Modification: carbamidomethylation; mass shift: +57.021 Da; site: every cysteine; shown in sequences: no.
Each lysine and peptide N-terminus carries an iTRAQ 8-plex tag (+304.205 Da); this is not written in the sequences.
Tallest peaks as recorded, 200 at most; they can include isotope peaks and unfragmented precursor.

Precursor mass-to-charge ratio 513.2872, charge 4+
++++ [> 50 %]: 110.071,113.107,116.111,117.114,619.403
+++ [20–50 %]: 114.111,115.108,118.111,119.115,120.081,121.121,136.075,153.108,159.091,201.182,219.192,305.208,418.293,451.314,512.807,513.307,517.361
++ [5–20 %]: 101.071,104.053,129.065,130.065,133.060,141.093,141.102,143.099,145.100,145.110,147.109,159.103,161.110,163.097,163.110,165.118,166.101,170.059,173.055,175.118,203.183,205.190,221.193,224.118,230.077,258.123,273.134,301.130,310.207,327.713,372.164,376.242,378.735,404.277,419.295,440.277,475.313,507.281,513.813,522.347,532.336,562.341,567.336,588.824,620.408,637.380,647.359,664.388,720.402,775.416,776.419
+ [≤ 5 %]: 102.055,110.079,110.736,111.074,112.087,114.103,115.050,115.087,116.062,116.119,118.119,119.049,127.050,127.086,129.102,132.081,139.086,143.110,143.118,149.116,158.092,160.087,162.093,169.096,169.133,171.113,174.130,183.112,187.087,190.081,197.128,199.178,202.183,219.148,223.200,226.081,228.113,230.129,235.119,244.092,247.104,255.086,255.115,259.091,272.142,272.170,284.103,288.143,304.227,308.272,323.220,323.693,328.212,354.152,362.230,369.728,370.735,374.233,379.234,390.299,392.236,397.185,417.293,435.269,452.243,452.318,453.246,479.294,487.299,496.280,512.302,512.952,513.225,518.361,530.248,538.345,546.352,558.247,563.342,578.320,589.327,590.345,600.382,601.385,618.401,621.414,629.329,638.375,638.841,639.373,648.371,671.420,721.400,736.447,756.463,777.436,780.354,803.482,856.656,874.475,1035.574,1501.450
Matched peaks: imm H at 110.071; reporter at 113.107; reporter at 116.111; reporter at 117.114; y3 at 619.403; reporter at 121.121; reporter at 118.111; reporter at 114.111; reporter at 119.115; reporter at 115.108; b1 at 418.293; y1 at 451.314; tag ion at 305.208; imm W at 159.091; imm Y at 136.075; b5 at 775.416; b4 at 647.359; imm Q at 101.071; y3 13C at 620.408; y7^2+ at 588.824; y2 at 522.347; int. AYH at 372.164; b2 at 475.313; b3 at 532.336; y3^2+ at 310.207; int. GGD at 230.077; y4^2+ at 378.735; b5 13C at 776.419; b1 13C at 419.295; y7^2+ 13C at 589.327; reporter at 116.119; y1 13C at 452.318; a1 at 390.299; reporter at 114.103; imm H 13C at 111.074; reporter at 118.119; y3 13C2 at 621.414; y4^2+ 13C at 379.234; y4 at 756.463; b6 at 874.475
Ranked matches: {"IGGDQVWAYHPAK": "99%"}
Molecular formula: C81[13C]14H144N24[15N]2O24 | Monoisotopic mass: 2049.1257 Da | Precursor mass error: -2.9 ppm | Share of listed intensity explained: 53% | Bonds covered: 10 of 12 | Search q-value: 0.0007 | Neutral mass: 2049.120 Da | Residues the ladder does not order: W7-Y9

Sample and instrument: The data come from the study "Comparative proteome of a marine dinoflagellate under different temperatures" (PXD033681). Species sampled: Prorocentrum donghaiense. Recorded for this sample: material: cells; medium: K medium in filtered seawater (30 psu); itraq mix: 19, 22, 25 and 28 °C, two biological replicates each. The protease here was trypsin. MS instrument: Q Exactive | fragmentation: HCD.